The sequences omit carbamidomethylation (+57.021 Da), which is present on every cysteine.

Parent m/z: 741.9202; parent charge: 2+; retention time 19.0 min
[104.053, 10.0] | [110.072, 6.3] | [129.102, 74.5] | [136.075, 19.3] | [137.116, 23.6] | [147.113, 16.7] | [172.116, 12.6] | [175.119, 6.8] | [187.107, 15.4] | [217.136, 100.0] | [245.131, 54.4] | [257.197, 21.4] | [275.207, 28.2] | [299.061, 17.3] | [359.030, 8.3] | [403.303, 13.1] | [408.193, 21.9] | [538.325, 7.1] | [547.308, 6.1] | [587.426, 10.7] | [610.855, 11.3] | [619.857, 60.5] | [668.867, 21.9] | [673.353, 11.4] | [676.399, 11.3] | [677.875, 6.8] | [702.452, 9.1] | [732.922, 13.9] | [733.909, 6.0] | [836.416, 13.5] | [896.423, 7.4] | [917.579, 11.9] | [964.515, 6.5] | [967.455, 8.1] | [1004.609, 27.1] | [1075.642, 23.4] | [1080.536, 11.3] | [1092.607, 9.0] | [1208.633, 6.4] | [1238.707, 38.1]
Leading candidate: MIYASSKDAIKKK
Confidence: 99%
Modifications: none
Calculated monoisotopic mass: 1481.8276 Da
Precursor mass error: -1.2 ppm
Share of listed intensity explained: 81%
Cleavages seen: 11 of 12
Measured neutral mass: 1481.826 Da
Annotation: immonium M at 104.053 | y1-H2O at 129.102 | immonium Y at 136.075 | y1 at 147.113 | a2 at 217.136 | b2 at 245.131 | y2-H2O at 257.197 | y2 at 275.207 | y3 at 403.303 | b3 at 408.193 | y10++ at 538.325 | y5 at 587.426 | y11-H2O++ at 610.855 | y11++ at 619.857 | b12++ at 668.867 | y12++ at 676.399 | y6 at 702.452 | p-H2O++ at 732.922 | b8 at 896.423 | y8 at 917.579 | b9 at 967.455 | y9 at 1004.609 | y10 at 1075.642 | b10 at 1080.536 | b11 at 1208.633 | y11 at 1238.707

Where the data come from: Material from Homo sapiens was analysed. The sample: material: cell lysate; method: SILAC, Q Exactive; silac pair: MCF-10A vs MCF-7. Proteins were digested with trypsin. Which fragmentation method? HCD.